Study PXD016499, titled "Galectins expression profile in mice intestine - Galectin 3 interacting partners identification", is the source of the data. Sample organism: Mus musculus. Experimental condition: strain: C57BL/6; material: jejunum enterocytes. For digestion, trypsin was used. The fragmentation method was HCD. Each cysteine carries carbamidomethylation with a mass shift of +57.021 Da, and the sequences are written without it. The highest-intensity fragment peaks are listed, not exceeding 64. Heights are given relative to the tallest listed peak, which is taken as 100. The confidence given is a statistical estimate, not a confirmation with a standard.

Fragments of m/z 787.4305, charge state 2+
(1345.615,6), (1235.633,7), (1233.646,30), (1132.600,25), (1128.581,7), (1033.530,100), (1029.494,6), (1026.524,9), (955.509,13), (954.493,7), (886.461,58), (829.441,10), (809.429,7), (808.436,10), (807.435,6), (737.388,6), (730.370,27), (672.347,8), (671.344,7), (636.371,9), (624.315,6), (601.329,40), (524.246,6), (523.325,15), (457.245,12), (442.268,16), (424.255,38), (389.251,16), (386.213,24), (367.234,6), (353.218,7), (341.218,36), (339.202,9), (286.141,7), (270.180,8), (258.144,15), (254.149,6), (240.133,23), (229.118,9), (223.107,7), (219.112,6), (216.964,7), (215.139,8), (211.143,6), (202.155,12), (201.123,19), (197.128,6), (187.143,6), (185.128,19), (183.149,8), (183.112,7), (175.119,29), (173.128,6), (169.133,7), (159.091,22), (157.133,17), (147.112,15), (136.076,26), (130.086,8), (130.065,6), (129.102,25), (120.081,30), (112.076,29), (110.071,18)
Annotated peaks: 120.081 -> Imm-F | 157.133 -> a2 | 173.128 -> TV-CO internal | 175.119 -> y1 | 183.112 -> TV-H2O internal | 185.128 -> b2 | 187.143 -> LT-CO internal | 197.128 -> LT-H2O internal | 201.123 -> TV internal | 215.139 -> LT internal | 229.118 -> VE internal | 240.133 -> K[+27.9949]T-H2O internal | 258.144 -> K[+27.9949]T internal | 270.180 -> LK[+27.9949] internal | 286.141 -> GVE internal | 341.218 -> b3 | 389.251 -> y3 | 424.255 -> b4-H2O | 442.268 -> b4 | 523.325 -> b5-H2O | 601.329 -> y5 | 730.370 -> y6 | 829.441 -> y7 | 886.461 -> y8 | 1033.530 -> y9 | 1132.600 -> y10 | 1233.646 -> y11
Matches:
* ALK[+27.9949]TVFGVEPDLTR [85%]
Modifications: formylation on K3
Calculated monoisotopic mass: 1572.8512 Da
Matched intensity: 61%
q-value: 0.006
Protein's organism: Mus musculus
Neutral mass: 1572.846 Da
Order not shown by the fragments: A1-L2, P10-D11, L12-T13